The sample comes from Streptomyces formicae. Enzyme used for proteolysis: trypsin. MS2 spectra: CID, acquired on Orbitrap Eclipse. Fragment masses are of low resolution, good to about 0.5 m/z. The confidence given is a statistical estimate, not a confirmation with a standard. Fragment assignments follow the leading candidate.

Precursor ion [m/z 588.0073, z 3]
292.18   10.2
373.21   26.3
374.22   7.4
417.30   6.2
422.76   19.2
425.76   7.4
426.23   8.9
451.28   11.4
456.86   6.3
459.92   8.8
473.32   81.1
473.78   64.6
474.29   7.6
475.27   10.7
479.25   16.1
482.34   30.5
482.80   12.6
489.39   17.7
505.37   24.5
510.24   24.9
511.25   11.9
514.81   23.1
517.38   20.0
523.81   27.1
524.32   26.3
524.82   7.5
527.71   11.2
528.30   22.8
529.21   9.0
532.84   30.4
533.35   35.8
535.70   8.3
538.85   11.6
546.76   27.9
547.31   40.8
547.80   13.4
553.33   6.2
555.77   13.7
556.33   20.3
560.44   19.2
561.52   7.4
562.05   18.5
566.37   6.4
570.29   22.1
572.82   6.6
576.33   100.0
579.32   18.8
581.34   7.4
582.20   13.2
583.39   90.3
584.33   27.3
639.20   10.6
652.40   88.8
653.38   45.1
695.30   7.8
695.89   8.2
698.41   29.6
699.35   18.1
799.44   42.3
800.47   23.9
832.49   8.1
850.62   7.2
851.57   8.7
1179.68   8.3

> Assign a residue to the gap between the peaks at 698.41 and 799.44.
The gap comes to 101.03. The residue that fits is threonine (T), residue mass 101.05.

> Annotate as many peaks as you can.
| m/z | ion |
|---|---|
| 373.21 | y3 |
| 583.39 | y5 |
| 292.18 | y5++ |
| 698.41 | y6 |
| 799.44 | y7 |
| 456.86 | y8++ |
| 555.77 | y10++ |
| 505.37 | b2 |
| 652.40 | b3 |
| 850.62 | b5 |
| 425.76 | b5++ |
| 482.34 | b6++ |
| 532.84 | b7++ |
| 1179.68 | b8 |
| 639.20 | b9++ |
| 695.89 | b10++ |
| 566.37 | y5-NH3 |
| 832.49 | b5-H2O |
| 473.32 | b6-H2O++ |
| 523.81 | b7-H2O++ |
| 581.34 | b8-H2O++ |
| 582.20 | prec-H2O+++ |
| 374.22 | y3 isotope |
| 584.33 | y5 isotope |
| 653.38 | b3 isotope |
| 800.47 | y7 isotope |

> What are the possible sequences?
#1 [+304.2071]-TVFPTLTDPLPTR [99%]

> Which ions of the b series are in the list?
b2, b3, b5, b6, b7, b8, b9 and b10.